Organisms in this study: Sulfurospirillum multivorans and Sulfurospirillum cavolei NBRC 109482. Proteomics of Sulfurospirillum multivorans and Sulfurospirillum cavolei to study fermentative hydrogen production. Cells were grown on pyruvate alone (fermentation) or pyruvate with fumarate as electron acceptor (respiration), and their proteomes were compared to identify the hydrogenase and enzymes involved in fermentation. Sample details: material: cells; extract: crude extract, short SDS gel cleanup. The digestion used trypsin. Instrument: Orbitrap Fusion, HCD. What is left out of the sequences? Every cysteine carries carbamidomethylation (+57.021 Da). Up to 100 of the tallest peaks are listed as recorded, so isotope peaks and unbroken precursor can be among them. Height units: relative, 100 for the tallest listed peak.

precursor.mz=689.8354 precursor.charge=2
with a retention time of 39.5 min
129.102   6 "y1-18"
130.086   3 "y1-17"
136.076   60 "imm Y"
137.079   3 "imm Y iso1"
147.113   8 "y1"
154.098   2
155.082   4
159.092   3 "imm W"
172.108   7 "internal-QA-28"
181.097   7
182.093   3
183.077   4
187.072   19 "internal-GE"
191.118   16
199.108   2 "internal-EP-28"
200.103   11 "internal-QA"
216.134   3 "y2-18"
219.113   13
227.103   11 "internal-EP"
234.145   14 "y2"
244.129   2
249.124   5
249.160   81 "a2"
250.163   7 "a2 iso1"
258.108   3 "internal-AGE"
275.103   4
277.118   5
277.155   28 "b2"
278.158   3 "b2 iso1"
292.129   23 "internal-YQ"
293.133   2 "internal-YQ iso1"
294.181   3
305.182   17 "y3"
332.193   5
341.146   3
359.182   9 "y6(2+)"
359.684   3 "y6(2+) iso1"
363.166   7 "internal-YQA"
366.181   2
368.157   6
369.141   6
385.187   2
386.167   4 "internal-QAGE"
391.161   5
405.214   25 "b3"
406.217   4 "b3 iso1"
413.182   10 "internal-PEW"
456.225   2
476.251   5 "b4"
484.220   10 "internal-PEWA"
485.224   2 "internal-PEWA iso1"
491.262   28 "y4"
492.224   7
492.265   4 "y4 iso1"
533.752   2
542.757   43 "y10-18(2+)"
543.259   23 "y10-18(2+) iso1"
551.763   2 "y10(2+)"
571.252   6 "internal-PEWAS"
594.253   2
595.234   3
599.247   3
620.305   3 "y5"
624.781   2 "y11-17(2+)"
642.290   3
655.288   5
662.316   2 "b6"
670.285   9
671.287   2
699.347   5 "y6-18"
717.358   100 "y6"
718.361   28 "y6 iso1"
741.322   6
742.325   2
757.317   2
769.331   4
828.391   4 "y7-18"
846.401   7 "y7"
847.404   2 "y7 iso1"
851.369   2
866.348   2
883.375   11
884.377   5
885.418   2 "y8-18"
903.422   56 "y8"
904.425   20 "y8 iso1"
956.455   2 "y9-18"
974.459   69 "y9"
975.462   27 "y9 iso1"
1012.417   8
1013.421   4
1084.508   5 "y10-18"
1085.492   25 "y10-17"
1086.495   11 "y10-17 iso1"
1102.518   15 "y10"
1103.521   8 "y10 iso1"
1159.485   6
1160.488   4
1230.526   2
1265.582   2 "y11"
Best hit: LYQAGEPEWASK [firm]
Mods: none; Calculated mass: 1377.6565 Da; Mass error: -0.2 ppm; Order taken from the database: none
Likely also present: FAFENNYCGQK, charge 2, m/z 689.30; its peaks: 219.113 is b2, 332.193 is y3, 366.181 is b3, 492.224 is y4, 655.288 is y5, 769.331 is y6, 883.375 is y7, 1012.417 is y8, 1159.485 is y9, 1230.526 is y10